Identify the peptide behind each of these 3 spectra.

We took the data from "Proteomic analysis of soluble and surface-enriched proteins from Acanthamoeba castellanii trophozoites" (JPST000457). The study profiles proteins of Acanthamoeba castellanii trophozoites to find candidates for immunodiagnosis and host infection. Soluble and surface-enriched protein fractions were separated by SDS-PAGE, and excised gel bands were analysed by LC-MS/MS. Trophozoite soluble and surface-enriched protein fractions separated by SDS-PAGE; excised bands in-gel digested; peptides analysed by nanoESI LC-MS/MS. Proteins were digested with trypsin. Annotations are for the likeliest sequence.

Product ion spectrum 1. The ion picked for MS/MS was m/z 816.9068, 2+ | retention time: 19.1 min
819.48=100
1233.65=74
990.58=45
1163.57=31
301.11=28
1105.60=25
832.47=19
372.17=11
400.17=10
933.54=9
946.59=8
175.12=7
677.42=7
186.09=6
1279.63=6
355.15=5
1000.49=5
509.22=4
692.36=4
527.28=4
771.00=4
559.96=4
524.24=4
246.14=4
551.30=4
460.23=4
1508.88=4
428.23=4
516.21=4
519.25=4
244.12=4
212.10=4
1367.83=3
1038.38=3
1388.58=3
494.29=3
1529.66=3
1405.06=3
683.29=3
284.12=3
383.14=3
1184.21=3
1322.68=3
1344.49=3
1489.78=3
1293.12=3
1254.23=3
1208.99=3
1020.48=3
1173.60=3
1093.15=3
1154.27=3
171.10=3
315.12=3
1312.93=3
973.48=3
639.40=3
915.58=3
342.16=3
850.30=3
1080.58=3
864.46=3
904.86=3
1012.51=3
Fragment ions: 175.12 is y1 +R, 933.54 is y9, 990.58 is y10 +G, 1105.60 is y11 +D, 1233.65 is y13 +AG, 186.09 is b2 +AN, 301.11 is b3 +D
ID: ANDVAGDGTTTATVLAR [0.90]
Mods: none
Cleavages seen: 7 of 16

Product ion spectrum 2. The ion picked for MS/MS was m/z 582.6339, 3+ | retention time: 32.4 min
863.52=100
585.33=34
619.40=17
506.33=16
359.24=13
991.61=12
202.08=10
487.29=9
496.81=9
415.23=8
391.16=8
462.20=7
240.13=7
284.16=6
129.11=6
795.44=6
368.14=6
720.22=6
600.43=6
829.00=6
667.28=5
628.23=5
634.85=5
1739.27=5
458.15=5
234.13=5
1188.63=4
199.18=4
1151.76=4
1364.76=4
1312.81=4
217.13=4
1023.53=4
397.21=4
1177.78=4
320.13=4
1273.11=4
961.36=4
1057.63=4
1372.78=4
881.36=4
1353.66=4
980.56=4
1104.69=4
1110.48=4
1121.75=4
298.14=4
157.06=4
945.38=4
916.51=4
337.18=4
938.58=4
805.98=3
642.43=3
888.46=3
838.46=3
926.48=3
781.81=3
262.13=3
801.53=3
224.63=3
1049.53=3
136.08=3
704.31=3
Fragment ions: 359.24 is y3 +LAR, 619.40 is y5 +LF, 863.52 is y7 +PF, 991.61 is y8 +K, 202.08 is b2 +SN, 1364.76 is y11-NH3, 1110.48 is b9-NH3, 136.08 is Imm-Y
ID: SNYNFEKPFLFLAR [0.90]
Mods: none
Cleavages seen: 5 of 13

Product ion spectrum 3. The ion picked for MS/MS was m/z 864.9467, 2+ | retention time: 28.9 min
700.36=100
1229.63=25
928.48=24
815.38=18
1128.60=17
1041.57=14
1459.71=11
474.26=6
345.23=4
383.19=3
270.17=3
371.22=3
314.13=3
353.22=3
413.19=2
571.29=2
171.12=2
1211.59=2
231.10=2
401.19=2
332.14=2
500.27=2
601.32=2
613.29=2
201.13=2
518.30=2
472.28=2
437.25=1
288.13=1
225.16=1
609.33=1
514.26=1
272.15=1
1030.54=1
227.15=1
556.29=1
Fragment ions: 345.23 is y3 +GIR, 474.26 is y4 +E, 700.36 is y6 +PE, 815.38 is y7 +D, 928.48 is y8 +L, 1041.57 is y9 +L, 1128.60 is y10 +S, 1229.63 is y11 +T, 1459.71 is y13 +TE, 171.12 is b2 +GL, 500.27 is b5 +VTE, 601.32 is b6 +T, 556.29 is y10-NH3 2+, 353.22 is b4-H2O, 314.13 is TET-H2O internal, 332.14 is TET internal
ID: GLVTETSLLDPEEGIR [0.99]
Mods: none
Cleavages seen: 10 of 15